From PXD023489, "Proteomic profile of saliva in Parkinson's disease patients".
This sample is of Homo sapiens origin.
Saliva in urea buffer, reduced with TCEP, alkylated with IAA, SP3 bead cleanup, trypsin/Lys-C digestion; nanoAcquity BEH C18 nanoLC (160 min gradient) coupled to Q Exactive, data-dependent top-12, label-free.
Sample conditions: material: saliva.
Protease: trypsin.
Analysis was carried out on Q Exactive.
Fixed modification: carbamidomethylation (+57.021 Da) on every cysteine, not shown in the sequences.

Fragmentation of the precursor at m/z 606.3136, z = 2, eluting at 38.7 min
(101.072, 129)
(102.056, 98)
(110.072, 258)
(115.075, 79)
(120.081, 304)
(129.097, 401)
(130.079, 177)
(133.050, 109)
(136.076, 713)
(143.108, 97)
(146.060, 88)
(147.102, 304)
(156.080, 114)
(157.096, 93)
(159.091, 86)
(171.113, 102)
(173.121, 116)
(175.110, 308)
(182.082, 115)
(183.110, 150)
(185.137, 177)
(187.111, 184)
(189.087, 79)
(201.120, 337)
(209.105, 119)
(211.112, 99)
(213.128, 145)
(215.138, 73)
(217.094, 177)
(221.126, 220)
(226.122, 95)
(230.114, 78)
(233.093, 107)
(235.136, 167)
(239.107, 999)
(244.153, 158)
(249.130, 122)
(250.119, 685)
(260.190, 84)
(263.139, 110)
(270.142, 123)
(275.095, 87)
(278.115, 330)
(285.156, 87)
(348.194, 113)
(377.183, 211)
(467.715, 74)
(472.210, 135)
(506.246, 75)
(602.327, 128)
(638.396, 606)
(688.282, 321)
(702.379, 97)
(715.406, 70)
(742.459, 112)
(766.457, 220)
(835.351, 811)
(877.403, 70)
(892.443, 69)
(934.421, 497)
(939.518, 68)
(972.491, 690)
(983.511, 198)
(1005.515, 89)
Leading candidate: EVGCGAPAPVVR - 55%
Neutral mass: 1210.613 Da
Assignments:
* 102.06 = a1
* 201.12 = a2
* 211.11 = b2-H2O
* 638.40 = y6
* 766.46 = y8
* 983.51 = y10